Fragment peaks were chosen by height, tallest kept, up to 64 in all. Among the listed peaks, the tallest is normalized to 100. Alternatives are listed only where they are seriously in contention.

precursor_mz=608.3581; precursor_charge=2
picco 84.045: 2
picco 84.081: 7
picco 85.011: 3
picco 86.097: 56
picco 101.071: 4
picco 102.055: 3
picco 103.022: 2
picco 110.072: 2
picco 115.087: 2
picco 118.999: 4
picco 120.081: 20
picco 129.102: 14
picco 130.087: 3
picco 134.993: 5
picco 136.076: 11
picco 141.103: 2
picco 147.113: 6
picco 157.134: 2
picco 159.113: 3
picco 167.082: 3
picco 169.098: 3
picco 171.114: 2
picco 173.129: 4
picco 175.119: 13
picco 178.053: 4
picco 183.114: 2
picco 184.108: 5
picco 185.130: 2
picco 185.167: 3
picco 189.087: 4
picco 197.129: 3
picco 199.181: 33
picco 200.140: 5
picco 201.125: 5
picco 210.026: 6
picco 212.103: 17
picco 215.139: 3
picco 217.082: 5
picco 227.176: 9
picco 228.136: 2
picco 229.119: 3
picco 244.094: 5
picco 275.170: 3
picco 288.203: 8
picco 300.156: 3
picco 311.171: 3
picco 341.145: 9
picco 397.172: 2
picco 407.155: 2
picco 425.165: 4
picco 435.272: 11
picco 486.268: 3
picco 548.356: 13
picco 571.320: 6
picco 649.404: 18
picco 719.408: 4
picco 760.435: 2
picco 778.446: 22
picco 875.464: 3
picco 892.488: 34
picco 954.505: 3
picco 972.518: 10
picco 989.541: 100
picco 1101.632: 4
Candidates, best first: {"ILPNETLFIR": "near certain"}
Modifications: none | Molecular formula: C57H94N14O15 | Monoisotopic mass: 1214.7023 Da | Precursor error: -0.5 ppm | Share of listed intensity explained: 72% | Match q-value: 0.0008 | Source protein: Translation initiation factor eIF2B subunit gamma (GCD1, P09032) | Protein positions: 385-394 | Organism: Saccharomyces cerevisiae | Measured neutral mass: 1214.702 Da | Termini: one end was not made by the enzyme | Stretches of unproven order: none
Annotated peaks: 84.05 -> immonium E-H2O | 86.10 -> immonium L/I | 102.06 -> immonium E | 120.08 -> immonium F | 175.12 -> y1 | 184.11 -> int(PN-CO) | 197.13 -> int(TL-H2O) | 199.18 -> a2 | 212.10 -> int(PN) | 215.14 -> int(TL) | 227.18 -> b2 | 244.09 -> int(NE) | 288.20 -> y2 | 341.15 -> int(PNE) | 435.27 -> y3 | 486.27 -> y8-H2O++ | 548.36 -> y4 | 649.40 -> y5 | 760.44 -> y6-H2O | 778.45 -> y6 | 875.46 -> y7-NH3 | 892.49 -> y7 | 972.52 -> y8-NH3 | 989.54 -> y8

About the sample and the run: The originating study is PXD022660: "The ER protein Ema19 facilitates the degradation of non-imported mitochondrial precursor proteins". Species listed for the study: Chlamydomonas reinhardtii and Saccharomyces cerevisiae. Conditions of this sample: material: cell lysate; medium: full medium with 2% glucose; extract: GFP-Trap co-immunoprecipitation, on-bead tryptic digest. The sample was digested using trypsin. Mass spectrometer: Q Exactive HF. These are deconvoluted peaks, so an ion of higher charge, the precursor included, can appear at its 1+ m/z.